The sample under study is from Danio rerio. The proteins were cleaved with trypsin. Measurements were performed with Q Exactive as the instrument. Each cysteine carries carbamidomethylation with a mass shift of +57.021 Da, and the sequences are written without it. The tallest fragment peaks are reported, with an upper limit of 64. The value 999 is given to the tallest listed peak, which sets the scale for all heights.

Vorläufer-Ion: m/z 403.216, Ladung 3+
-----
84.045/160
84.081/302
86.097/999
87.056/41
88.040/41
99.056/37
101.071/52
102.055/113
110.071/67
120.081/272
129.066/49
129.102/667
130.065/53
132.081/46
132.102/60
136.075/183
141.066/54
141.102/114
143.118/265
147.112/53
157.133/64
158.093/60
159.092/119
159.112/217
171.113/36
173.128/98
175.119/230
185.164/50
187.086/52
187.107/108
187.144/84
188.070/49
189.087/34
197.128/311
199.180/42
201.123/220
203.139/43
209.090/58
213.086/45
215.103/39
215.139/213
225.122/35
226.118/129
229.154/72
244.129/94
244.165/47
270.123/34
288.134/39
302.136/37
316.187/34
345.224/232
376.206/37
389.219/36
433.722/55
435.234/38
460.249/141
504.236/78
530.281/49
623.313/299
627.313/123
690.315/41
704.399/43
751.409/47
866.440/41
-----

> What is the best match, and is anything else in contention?
ELVDKYDGLR
Estimated probability: 0.99

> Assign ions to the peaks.
175.119 y1; 345.224 y3; 460.249 y4; 623.313 y5; 751.409 y6; 376.206 y6 2+; 866.440 y7; 433.722 y7 2+; 158.093 y1-NH3; 225.122 b2-H2O; 102.055 a1; 215.139 a2; 84.045 immonium E-H2O; 84.081 immonium K-NH3; 86.097 immonium L/I; 88.040 immonium D; 136.075 immonium Y

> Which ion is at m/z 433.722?
You are looking at y7 2+ at m/z 433.722, which corresponds to the last 7 residues (DKYDGLR), charge 2+.

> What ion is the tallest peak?
The peak at m/z 86.097 is assigned to immonium L/I, which represents the immonium ion of leucine or isoleucine.

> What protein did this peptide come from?
Apolipoprotein A-II (apoa2, B3DFP9), residues 28 to 37.

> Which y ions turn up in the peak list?
y1, y3, y4, y5, y6 and y7.